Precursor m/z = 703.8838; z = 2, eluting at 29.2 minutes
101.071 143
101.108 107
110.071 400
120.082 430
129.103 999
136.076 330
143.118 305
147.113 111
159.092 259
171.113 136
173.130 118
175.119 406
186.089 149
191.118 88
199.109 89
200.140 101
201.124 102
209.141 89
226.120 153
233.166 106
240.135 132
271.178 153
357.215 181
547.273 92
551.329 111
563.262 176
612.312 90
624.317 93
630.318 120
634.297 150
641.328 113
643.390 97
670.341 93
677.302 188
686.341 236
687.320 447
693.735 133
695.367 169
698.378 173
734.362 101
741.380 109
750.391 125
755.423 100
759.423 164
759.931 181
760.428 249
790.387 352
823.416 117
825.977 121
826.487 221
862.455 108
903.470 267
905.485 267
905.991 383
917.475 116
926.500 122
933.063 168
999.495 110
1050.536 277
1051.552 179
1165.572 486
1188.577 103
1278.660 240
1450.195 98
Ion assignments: 101.071 = imm(Q); 101.108 = a1; 120.082 = imm(F); 175.119 = y1; 357.215 = b3; 677.302 = y5; 695.367 = p-NH3 2+; 790.387 = y6; 903.470 = y7; 1050.536 = y8; 1165.572 = y9; 1278.660 = y10
Proposed peptide: KLDFLLQEMNR
P(correct): 99%
Alternatives: -
Modifications: none
Explained intensity: 26%
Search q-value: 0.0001
Species: Acididesulfobacillus acetoxydans

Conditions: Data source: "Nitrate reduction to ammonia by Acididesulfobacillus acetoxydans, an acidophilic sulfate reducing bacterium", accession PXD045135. The sample derives from Acididesulfobacillus acetoxydans. Experimental condition: strain: DSM 29876; material: cells; medium: anoxic basal medium with glycerol and yeast extract; time: mid-exponential phase; treatment: sulfate as electron acceptor (20 mM sulfate). The peptides come from proteins digested with trypsin. Fragmentation by HCD; spectra measured on Orbitrap Exploris 480.